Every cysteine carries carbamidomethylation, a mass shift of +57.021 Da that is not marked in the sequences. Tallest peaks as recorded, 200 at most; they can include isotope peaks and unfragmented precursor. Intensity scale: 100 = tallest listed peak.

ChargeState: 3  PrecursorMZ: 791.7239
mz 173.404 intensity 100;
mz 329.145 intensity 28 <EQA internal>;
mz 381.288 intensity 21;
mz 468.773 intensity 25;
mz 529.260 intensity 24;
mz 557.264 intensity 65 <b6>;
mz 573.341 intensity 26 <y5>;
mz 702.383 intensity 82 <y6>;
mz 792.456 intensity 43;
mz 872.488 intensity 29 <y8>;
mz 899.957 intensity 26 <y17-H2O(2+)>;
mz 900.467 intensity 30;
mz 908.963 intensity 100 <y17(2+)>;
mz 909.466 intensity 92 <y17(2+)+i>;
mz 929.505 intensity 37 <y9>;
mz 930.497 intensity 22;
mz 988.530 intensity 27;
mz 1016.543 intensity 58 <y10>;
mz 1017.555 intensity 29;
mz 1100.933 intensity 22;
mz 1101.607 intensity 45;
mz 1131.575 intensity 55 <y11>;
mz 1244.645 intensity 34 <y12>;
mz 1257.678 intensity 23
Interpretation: GDLDGVPEQAFLN(+0.98)SGGIEDVLAR (prob. 90%)
Elemental formula: C102H161N27O38
Calculated monoisotopic mass: 2372.1496 Da
Matched intensity: 61%
Bond coverage: 8 of 22
Protein: ATP synthase subunit beta (atpD1, A0A0D8FYN2)
Neutral mass: 2372.150 Da
Stretches of unproven order: G1-V6, P7-F11, G16-I17, D19-R23

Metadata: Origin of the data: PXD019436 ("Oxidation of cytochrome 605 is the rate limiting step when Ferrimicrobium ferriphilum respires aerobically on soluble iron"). Taxon: Ferrimicrobium acidiphilum DSM 19497. Proteolysis was carried out with trypsin. Run on Orbitrap Fusion, fragmented with HCD.